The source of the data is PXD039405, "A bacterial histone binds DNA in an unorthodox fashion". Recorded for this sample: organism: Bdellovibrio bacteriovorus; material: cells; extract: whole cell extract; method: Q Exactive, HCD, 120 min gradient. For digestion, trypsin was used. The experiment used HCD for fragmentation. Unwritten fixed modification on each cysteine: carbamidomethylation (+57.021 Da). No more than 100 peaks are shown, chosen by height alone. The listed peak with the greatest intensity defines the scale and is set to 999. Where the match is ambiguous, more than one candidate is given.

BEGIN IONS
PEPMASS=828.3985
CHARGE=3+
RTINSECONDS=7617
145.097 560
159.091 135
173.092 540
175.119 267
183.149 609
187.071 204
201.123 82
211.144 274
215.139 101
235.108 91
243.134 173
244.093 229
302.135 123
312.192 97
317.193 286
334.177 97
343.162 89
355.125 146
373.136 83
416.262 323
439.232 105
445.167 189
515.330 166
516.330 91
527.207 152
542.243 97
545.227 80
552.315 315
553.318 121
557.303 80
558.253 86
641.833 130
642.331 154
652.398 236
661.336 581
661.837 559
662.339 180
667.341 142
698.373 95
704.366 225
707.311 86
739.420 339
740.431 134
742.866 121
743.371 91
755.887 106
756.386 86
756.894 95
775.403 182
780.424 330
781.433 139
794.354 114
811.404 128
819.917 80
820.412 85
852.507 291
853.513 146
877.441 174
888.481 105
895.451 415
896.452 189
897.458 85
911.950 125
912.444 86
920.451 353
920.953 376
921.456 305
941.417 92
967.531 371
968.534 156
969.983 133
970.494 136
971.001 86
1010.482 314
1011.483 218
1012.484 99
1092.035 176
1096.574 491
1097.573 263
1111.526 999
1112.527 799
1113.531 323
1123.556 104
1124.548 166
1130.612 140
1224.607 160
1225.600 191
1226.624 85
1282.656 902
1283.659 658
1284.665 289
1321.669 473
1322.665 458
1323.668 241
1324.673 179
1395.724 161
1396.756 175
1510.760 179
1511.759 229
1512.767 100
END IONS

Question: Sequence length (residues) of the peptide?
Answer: Peptide length = 23 residues.

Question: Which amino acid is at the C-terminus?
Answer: Arginine, R.

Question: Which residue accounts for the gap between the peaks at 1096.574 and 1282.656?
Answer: The match is tryptophan (W): gap 186.082, residue mass 186.079.

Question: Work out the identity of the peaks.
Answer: a2+ = 145.097 | W immonium = 159.091 | b2+ = 173.092 | y1+ = 175.119 | internal EG = 187.071 | internal LS = 201.123 | internal QD = 244.093 | b3+ = 302.135 | y3+ = 317.193 | internal GGEV = 343.162 | internal EGGE = 373.136 | y4+ = 416.262 | internal SNQD = 445.167 | y5+ = 515.330 | y5+ 13C = 516.330 | b6-H2O+ = 527.207 | b6+ = 545.227 | y11++ = 641.833 | y11++ 13C = 642.331 | y12++ = 698.373 | y7+ = 739.420 | y13++ = 755.887 | y13++ 13C = 756.386 | y13++ 13C2 = 756.894 | y14-NH3++ = 811.404 | y14++ = 819.917 | y14++ 13C = 820.412 | y8+ = 852.507 | y8+ 13C = 853.513 | y16-NH3++ = 911.950 | y16-NH3++ 13C = 912.444 | y16++ = 920.451 | y16++ 13C = 920.953 | y16++ 13C2 = 921.456 | y9+ = 967.531 | y9+ 13C = 968.534 | y17++ = 969.983 | y10+ = 1096.574 | y10+ 13C = 1097.573 | y11+ = 1282.656 | y11+ 13C = 1283.659 | y11+ 13C2 = 1284.665 | y12+ = 1395.724 | y13+ = 1510.760 | y13+ 13C = 1511.759 | y13+ 13C2 = 1512.767

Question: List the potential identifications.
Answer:
- TAEGGEVSNQDIWEDLSHVVAAR: confident
Likely also present: LGYPITDDLDIYTR, charge 2, m/z 827.92; its peaks: b3+ = 334.177 | y3+ = 439.232 | y4+ = 552.315 | y5+ = 667.341 | y6+ = 780.424 | y7+ = 895.451 | y8+ = 1010.482 | y9+ = 1111.526 | y10+ = 1224.607 | y11+ = 1321.669